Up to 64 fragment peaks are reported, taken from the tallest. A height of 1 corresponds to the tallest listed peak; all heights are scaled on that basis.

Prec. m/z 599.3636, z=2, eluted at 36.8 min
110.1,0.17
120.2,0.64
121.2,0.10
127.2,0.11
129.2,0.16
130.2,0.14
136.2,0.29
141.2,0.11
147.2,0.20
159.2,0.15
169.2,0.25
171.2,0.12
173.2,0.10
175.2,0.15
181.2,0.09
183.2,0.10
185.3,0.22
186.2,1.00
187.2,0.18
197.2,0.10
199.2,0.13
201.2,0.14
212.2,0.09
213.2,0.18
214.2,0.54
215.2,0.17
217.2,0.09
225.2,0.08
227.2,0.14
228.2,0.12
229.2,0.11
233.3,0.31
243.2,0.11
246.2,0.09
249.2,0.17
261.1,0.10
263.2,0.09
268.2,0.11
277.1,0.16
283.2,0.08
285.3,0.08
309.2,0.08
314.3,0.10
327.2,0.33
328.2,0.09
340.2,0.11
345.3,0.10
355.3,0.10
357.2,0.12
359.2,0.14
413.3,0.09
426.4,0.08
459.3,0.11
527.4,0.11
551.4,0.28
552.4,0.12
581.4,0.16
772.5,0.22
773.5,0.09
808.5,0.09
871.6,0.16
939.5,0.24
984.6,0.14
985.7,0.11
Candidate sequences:
1) NVLVAELNVVK, 99%
PTMs: none; Molecular formula: C54H96N14O16; Cleavages seen: 7 of 10; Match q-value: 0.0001; Precursor neutral mass: 1196.713 Da
Assigned peaks:
y1: 147.2
y2: 246.2
y3: 345.3
y4: 459.3
y7: 772.5
y8: 871.6
y9: 984.6
b2: 214.2
b3: 327.2
b4: 426.4
y1-H2O: 129.2
b2-NH3: 197.2
b3-H2O: 309.2
a2: 186.2
y7 isotope: 773.5
y9 isotope: 985.7

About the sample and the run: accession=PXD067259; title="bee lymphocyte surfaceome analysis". In terms of species, the sample is from Apis mellifera. The sample: material: hemocytes; extract: cell-surface tryptic shaving peptides. Digestion of the proteins employed trypsin. Fragmentation: HCD; instrument: Orbitrap Exploris 240. Fragments were measured at unit resolution, so match them within 0.5 m/z.